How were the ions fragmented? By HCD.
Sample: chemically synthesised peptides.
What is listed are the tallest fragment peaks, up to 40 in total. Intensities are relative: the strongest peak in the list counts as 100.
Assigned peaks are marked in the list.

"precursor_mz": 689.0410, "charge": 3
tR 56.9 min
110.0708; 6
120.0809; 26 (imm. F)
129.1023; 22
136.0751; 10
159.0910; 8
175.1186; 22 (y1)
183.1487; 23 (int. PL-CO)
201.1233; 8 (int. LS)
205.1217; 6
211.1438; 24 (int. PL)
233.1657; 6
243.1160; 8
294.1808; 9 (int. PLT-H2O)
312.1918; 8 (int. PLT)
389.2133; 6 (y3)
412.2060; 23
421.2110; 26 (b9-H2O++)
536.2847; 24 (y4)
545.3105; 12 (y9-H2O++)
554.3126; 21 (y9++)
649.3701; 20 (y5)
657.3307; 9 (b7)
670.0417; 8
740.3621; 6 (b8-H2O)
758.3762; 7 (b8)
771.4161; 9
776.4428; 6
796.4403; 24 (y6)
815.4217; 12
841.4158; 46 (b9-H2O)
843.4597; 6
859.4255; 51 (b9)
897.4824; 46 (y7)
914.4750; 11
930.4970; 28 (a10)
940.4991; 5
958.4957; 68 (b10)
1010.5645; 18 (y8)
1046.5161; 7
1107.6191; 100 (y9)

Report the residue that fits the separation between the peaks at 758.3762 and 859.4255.
gap=101.0493; residue=threonine (T); residue mass=101.0477

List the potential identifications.
DGGRLSATTVPLTFLFVDR
Est. probability: 0.99

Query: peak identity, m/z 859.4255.
The peak at m/z 859.4255 is assigned to b9, which represents the first 9 residues (DGGRLSATT), charge 1+.

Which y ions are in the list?
y1, y3, y4, y5, y6, y7, y8 and y9.